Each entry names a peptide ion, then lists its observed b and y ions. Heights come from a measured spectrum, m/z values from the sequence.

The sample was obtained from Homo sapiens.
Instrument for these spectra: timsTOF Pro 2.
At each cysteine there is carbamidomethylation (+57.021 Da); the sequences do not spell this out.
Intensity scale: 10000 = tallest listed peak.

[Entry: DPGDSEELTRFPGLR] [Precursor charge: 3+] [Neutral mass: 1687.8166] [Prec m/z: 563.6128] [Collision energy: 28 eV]
mz                 Relative intensity Ion
270.108            2097               b(3)
385.135            2067               b(4)
442.277            1854               y(4)
472.167            1550               b(5)
480.293            1550               y(8)^2
544.814            7202               y(9)^2
550.746            1398               b(10)^2
589.346            1398               y(5)
601.210            1185               b(6)
609.336            3252               y(10)^2
624.281            304                b(11)^2
652.852            10000              y(11)^2
701.318            1702               b(13)^2
710.365            8906               y(12)^2
730.253            699                b(7)
738.876            8813               y(13)^2
745.447            1550               y(6)
787.402            3191               y(14)^2
843.337            486                b(8)
1100.485           699                b(10)
//

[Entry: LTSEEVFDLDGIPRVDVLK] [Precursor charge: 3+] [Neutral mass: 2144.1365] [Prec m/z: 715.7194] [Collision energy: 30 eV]
mz                 Relative intensity Ion
215.139            7563               b(2)
431.214            1500               b(4)
470.303            4875               y(8)^2
498.814            5127               y(9)^2
556.327            4126               y(10)^2
560.256            3562               b(5)
612.869            3562               y(11)^2
659.325            875                b(6)
670.383            5312               y(12)^2
729.462            2312               y(6)
743.917            4187               y(13)^2
793.451            4812               y(14)^2
806.393            3250               b(7)
826.515            1687               y(7)
836.433            5312               b(15)^2
857.972            3125               y(15)^2
921.420            3501               b(8)
922.494            3562               y(16)^2
939.599            2438               y(8)
966.010            10000              y(17)^2
996.620            4812               y(9)
1000.023           6812               b(18)^2
1016.534           3000               y(18)^2
1111.647           2312               y(10)
1149.531           2125               b(10)
1486.826           1625               y(13)
1671.859           625                b(15)
//

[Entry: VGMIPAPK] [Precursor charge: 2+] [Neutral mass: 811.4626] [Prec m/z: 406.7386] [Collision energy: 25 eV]
mz                 Relative intensity Ion
244.166            5645               y(2)
412.255            2644               y(4)
525.340            3999               y(5)
656.380            4570               y(6)
713.401            10000              y(7)
//

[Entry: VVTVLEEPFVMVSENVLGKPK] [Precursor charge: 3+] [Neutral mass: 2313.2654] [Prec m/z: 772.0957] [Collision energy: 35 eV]
mz                 Relative intensity Ion
300.192            9316               b(3)
399.260            8066               b(4)
512.344            6934               b(5)
601.334            7500               y(11)^2
641.434            6250               y(6)
772.929            5908               y(14)^2
837.450            1136               y(15)^2
867.482            4092               b(8)
901.971            10000              y(16)^2
958.514            7729               y(17)^2
971.552            2727               y(9)
1008.048           5229               y(18)^2
1058.572           9204               y(19)^2
1201.661           5684               y(11)
1300.729           4546               y(12)
//

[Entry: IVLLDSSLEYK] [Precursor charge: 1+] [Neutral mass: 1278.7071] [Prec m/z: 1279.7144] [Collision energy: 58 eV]
mz                 Relative intensity Ion
326.244            7764               b(3)
552.303            5132               y(4)
639.335            4604               y(5)
641.387            6313               b(6)
726.367            7236               y(6)
728.419            1316               b(7)
841.394            10000              y(7)
954.478            5791               y(8)
970.546            2764               b(9)
1067.562           3027               y(9)
1133.609           4868               b(10)
//

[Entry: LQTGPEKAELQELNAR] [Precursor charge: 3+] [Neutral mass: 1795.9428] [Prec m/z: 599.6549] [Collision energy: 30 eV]
mz                 Relative intensity Ion
242.150            3467               b(2)
301.666            2639               y(5)^2
343.198            1656               b(3)
360.199            1533               y(3)
400.219            1472               b(4)
422.238            2915               y(7)^2
473.283            3220               y(4)
477.748            736                b(9)^2
586.325            1932               y(10)^2
598.320            3804               b(11)^2
602.326            3589               y(5)
662.841            2025               b(12)^2
699.373            1381               y(12)^2
719.383            1871               b(13)^2
727.884            4478               y(13)^2
730.384            2700               y(6)
754.409            1687               b(7)
778.407            10000              y(14)^2
825.446            3191               b(8)
842.437            1381               y(15)^2
843.468            2454               y(7)
954.489            1381               b(9)
972.511            1196               y(8)
1043.548           1104               y(9)
1067.573           951                b(10)
1171.643           675                y(10)
1300.686           736                y(11)
1324.674           1411               b(12)
//

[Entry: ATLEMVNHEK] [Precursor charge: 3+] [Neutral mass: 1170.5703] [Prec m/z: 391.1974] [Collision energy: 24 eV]
mz                 Relative intensity Ion
276.155            3940               y(2)
413.214            3140               y(3)
443.708            5474               y(7)^2
500.250            10000              y(8)^2
527.257            5840               y(4)
626.326            5034               y(5)
757.366            7881               y(6)
886.409            803                y(7)
999.493            1970               y(8)
//

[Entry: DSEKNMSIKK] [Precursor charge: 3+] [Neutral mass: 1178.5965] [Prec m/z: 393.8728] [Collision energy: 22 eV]
mz                 Relative intensity Ion
275.208            5225               y(2)
388.292            3730               y(3)
460.204            3208               b(4)
475.324            4553               y(4)
489.276            4253               y(8)^2
532.792            7090               y(9)^2
574.247            895                b(5)
606.364            10000              y(5)
705.287            2537               b(6)
720.407            3582               y(6)
848.502            2910               y(7)
//

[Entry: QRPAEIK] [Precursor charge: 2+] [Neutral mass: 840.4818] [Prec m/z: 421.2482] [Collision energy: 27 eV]
mz                 Relative intensity Ion
260.197            2333               y(2)
285.167            2306               b(2)
389.239            2198               y(3)
453.257            1367               b(4)
460.277            1448               y(4)
557.329            1475               y(5)
582.299            10000              b(5)
695.383            7344               b(6)
713.430            2037               y(6)
//

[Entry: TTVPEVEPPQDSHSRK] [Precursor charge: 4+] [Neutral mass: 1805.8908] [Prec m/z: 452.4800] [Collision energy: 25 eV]
mz                 Relative intensity Ion
390.246            1428               y(3)
399.224            7793               b(4)
429.215            7920               y(7)^2
477.741            10000              y(8)^2
526.268            5586               y(9)^2
528.266            6621               b(5)
614.337            7402               y(5)
627.335            4417               b(6)
729.364            7534               y(6)
853.430            4417               b(8)
857.422            2856               y(7)
954.475            9351               y(8)
//

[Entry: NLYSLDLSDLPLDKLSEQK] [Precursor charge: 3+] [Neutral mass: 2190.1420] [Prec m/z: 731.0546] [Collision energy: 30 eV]
mz                 Relative intensity Ion
228.134            3979               b(2)
275.171            2388               y(2)
391.198            2786               b(3)
478.230            497                b(4)
491.246            2537               y(4)
529.298            3284               y(9)^2
585.840            3481               y(10)^2
604.330            2438               y(5)
643.354            2488               y(11)^2
686.870            4180               y(12)^2
706.341            1542               b(6)
743.412            2339               y(13)^2
800.925            4727               y(14)^2
819.425            1841               b(7)
847.452            1542               y(7)
857.467            3582               y(15)^2
900.983            5425               y(16)^2
982.515            10000              y(17)^2
1057.589           2239               y(9)
1170.673           497                y(10)
//

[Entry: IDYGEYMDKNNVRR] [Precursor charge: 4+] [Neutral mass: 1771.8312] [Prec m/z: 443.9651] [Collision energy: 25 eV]
mz                 Relative intensity Ion
393.738            2664               y(6)^2
516.772            1930               y(8)^2
598.304            1969               y(9)^2
662.825            2703               y(10)^2
672.282            3049               b(11)^2
691.336            10000              y(11)^2
772.867            2817               y(12)^2
//